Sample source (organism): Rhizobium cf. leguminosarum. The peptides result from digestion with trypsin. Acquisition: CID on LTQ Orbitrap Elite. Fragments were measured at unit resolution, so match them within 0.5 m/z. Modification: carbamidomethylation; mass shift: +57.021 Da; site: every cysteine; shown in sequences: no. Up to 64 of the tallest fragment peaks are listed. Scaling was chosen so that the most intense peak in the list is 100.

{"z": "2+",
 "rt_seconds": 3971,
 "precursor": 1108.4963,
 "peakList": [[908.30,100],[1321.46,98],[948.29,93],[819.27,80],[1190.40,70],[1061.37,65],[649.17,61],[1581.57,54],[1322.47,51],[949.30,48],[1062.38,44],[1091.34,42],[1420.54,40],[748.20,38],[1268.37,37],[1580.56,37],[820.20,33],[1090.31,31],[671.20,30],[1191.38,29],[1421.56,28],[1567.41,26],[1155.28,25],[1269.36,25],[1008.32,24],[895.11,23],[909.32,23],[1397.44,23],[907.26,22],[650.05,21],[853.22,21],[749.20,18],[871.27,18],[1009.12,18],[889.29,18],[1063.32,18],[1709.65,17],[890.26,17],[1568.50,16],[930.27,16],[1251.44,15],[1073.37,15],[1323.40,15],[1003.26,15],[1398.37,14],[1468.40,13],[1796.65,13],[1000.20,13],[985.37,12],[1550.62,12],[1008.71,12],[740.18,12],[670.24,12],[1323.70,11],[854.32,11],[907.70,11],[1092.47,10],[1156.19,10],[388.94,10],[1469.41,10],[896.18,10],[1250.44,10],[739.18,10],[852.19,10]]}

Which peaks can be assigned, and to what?
649.17 = y6, 748.20 = y7 +V, 819.27 = y8 +A, 948.29 = y9 +E, 1061.37 = y10 +I, 1190.40 = y11 +E, 1321.46 = y12 +M, 1420.54 = y13 +V, 1580.56 = y14 +C, 1073.37 = y19++, 895.11 = b8, 1155.28 = b10 +ME, 1268.37 = b11 +I, 1397.44 = b12 +E, 1468.40 = b13 +A, 1567.41 = b14 +V, 1796.65 = b16 +ND, 930.27 = y9-H2O, 889.29 = y16-H2O++, 1250.44 = b11-H2O, 1251.44 = b11-NH3, 1008.32 = b9-H2O or y18++, 650.05 = y6 isotope, 749.20 = y7 isotope, 820.20 = y8 isotope, 896.18 = b8 isotope, 949.30 = y9 isotope, 1062.38 = y10 isotope, 1156.19 = b10 isotope, 1191.38 = y11 isotope, 1269.36 = b11 isotope, 1322.47 = y12 isotope, 1398.37 = b12 isotope, 1421.56 = y13 isotope, 1469.41 = b13 isotope, 1568.50 = b14 isotope

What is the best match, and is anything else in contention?
1) AEGYSQCVMEIEAVNDTATK	firm

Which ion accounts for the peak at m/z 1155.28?
It is b10 at m/z 1155.28: the first 10 residues (AEGYSQCVME), charge 1+.